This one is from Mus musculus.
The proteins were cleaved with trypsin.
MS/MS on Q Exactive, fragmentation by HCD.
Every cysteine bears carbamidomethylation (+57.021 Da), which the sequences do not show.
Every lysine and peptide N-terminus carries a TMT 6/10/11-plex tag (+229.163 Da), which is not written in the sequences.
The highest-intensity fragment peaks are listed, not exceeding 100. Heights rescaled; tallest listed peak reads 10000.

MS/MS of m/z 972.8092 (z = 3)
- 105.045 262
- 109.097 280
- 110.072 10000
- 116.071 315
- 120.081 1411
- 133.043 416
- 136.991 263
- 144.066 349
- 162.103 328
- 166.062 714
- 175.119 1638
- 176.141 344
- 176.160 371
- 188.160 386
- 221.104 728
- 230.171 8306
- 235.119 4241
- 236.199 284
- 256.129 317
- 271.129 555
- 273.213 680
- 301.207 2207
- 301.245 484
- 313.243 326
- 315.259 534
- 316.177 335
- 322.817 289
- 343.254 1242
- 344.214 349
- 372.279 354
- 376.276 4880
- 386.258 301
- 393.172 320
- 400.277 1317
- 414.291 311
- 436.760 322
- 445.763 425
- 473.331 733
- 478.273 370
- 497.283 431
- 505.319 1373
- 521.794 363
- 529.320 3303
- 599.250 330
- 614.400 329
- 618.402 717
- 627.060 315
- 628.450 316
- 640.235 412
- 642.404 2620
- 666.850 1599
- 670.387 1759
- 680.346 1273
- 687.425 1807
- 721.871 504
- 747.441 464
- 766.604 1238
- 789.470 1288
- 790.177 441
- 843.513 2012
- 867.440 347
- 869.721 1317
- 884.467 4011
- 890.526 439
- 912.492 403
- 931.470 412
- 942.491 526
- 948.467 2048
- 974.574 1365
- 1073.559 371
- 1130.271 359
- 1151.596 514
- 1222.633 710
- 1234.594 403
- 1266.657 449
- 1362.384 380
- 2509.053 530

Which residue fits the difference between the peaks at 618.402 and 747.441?
The residue mass of glutamate (E) is 129.043, which matches the gap of 129.039.

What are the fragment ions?
y1 +K (376.276), y2 +E (505.319), y3 +L (618.402), y4 +E (747.441), b1 +A (301.207), b2 +V (400.277), b3 +E (529.320), b4 +I (642.404), b5 +F (789.470), b6 +T (890.526), b8 +TC (1151.596), b9 +A (1222.633), b10 2+ +H (680.346), a1 (273.213), a2 (372.279), H immonium (110.072), F immonium (120.081), C(cam) immonium (133.043), tag ion (230.171)

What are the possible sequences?
AVEIFTTCAHM(+15.99)ICNM(+15.99)EELEK
Confidence: 99%
Alternatives: none close

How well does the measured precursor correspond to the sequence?
The expected m/z is 972.8054, making the error +3.9 ppm.

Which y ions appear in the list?
y1, y2, y3 and y4.

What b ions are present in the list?
b1, b2, b3, b4, b5, b6, b8, b9 and b10.

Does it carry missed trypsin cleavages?
Missed cleavages: none.